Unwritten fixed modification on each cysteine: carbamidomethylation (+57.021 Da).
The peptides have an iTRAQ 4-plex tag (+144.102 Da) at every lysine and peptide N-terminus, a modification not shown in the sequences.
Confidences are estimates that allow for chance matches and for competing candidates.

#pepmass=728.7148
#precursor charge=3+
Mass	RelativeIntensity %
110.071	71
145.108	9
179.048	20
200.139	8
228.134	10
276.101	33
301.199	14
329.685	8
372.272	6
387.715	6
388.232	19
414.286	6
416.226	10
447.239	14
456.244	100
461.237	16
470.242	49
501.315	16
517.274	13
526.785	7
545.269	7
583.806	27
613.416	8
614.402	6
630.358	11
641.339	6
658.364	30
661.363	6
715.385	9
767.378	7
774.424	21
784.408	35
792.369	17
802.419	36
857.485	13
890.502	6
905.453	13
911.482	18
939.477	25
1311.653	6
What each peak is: 179.048 y1; 276.101 y2; 792.369 y5; 905.453 y6; 658.364 b4; 329.685 b4^2+; 715.385 b5; 802.419 b6; 939.477 b7; 470.242 b7^2+; 526.785 b8^2+; 583.806 b9^2+; 890.502 b13^2+; 641.339 b4-NH3; 784.408 b6-H2O; 461.237 b7-H2O^2+; 774.424 a6; 911.482 a7; 200.139 internal IN-CO; 228.134 internal IN; 388.232 internal KD; 501.315 internal IKD; 517.274 internal KDE; 613.416 internal NIIK; 614.402 internal IIKD; 630.358 internal IKDE; 110.071 Imm-H; 145.108 cleaved tag
Rank 1: IREDGSHINIIKDEPC, 99%
Modified residues: only the fixed ones
Elemental formula: C87[13C]6H154N26[15N]2O30S
Calculated monoisotopic mass: 2183.1248 Da
Share of listed intensity explained: 74%
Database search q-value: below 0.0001
Source protein: Serine protease inhibitor Kazal-type 2 (Spink2, Q8BMY7)
Protein positions: 71-86
Protein's organism: Mus musculus

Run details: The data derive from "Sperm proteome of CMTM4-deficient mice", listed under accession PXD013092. Species: Mus musculus. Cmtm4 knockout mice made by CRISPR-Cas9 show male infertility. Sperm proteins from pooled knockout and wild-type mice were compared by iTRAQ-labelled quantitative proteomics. Sample details: material: sperm; itraq mix: Cmtm4 knockout and wild type. The enzyme used for digestion was trypsin. Spectra were acquired on Q Exactive.